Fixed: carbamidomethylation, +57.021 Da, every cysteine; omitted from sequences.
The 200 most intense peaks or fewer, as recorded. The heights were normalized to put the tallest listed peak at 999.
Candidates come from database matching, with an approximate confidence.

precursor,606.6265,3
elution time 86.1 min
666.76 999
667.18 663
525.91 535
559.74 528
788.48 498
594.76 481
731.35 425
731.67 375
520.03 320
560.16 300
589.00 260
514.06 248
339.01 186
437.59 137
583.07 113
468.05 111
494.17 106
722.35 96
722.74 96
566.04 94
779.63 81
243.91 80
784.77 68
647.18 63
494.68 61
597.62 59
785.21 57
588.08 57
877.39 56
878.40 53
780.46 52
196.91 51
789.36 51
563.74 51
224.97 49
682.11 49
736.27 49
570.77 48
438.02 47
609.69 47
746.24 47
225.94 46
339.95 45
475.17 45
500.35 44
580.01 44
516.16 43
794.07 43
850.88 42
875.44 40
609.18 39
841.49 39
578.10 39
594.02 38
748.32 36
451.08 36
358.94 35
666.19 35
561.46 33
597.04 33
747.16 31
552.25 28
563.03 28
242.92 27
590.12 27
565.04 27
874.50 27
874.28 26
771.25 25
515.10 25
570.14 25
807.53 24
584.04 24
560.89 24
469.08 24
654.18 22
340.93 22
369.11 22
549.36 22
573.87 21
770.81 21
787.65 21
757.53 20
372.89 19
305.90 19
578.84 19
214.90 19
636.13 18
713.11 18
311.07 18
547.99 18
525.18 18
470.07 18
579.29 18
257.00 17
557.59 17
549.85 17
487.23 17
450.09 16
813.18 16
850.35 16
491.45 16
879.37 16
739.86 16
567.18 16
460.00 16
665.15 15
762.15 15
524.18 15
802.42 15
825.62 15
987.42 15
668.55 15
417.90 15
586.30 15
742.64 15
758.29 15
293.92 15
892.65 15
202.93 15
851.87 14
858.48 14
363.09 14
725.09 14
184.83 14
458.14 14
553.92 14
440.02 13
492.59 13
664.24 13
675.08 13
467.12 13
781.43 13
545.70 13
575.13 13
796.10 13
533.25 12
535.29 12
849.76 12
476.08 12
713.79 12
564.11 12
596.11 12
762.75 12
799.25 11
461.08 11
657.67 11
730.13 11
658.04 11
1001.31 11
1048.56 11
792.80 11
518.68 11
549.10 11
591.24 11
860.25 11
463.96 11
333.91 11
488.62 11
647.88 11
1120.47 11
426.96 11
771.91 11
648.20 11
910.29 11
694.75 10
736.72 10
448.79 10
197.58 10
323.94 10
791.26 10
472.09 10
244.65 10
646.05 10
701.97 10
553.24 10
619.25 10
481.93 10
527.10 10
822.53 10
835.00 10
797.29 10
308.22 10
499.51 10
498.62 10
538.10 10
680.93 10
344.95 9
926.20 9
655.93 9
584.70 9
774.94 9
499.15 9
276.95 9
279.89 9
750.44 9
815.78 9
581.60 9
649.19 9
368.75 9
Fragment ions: 339.01: b3-H2O | 369.11: y3 | 437.59: y8^2+ | 468.05: b4-H2O | 469.08: b4-H2O isotope | 494.17: y9^2+ | 516.16: y4 | 525.91: y14^3+ | 559.74: y10^2+ | 583.07: b5-H2O | 584.04: b5-H2O isotope | 647.18: y5 | 666.76: y12^2+ | 722.35: y13-H2O^2+ | 731.35: y13^2+ | 746.24: y6 | 779.63: y14-H2O^2+ | 788.48: y14^2+ | 874.50: y8
Best candidate: ELNEDVMLGAVMFGHR
Conf.: 99%
Mods: none; Chemical formula: C78H124N22O24S2; Share of listed intensity explained: 39%; Cleavages seen: 10 of 15; Neutral mass: 1816.858 Da

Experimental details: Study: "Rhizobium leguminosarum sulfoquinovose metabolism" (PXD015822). The sample was prepared from Rhizobium cf. leguminosarum. Experimental condition: material: whole cell lysate; treatment: sulfoquinovose. Peptides were generated by digestion with trypsin. Fragmentation: CID; instrument: LTQ Orbitrap Elite. Low-resolution MS/MS; allow 0.5 m/z on fragment masses.